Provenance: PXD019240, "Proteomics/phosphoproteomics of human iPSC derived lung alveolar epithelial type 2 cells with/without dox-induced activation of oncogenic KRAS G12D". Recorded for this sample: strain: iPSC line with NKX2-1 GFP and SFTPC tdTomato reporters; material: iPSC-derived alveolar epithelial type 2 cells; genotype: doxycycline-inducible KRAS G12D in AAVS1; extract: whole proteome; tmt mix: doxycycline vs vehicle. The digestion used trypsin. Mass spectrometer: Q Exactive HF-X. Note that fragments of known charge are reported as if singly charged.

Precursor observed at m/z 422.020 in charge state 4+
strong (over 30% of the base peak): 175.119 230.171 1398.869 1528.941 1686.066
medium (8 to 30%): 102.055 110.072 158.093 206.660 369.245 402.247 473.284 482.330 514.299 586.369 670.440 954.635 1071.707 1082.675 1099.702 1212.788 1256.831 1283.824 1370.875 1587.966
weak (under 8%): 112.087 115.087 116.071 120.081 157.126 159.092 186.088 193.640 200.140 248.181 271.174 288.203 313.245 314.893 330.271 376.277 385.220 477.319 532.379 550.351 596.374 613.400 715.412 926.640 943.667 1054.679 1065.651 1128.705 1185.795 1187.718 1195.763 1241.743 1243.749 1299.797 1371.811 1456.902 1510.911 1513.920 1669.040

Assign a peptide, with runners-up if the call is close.
[TMT6plex]-RINK[TMT6plex]ELANIR 99%

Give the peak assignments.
{"imm(E)": 102.055, "imm(R-NH3)": 112.087, "y(1)-NH3": 158.093, "y(1)": 175.119, "b(1)^2": 193.640, "cleaved tag": 230.171, "y(2)-NH3": 271.174, "y(2)": 288.203, "y(3)-NH3": 385.220, "y(3)": 402.247, "y(4)": 473.284, "b(4)-NH3^2": 477.319, "b(2)-NH3": 482.330, "b(5)^2": 550.351, "y(5)": 586.369, "b(3)-NH3": 596.374, "b(3)": 613.400, "y(6)": 715.412, "a(5)": 1071.707, "b(5)-NH3": 1082.675, "b(5)": 1099.702, "b(6)-NH3": 1195.763, "b(6)": 1212.788, "b(7)": 1283.824, "y(9)": 1299.797}

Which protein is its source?
AP-2 complex subunit alpha-1 (AP2A1, O95782), residues 32 to 41 (not unique: other genes encoding it, 1).

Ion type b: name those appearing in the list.
b1, b3, b5, b6 and b7.

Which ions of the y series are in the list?
y1, y2, y3, y4, y5, y6 and y9.

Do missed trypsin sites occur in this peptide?
2, on the C-terminal side of R1 and K4.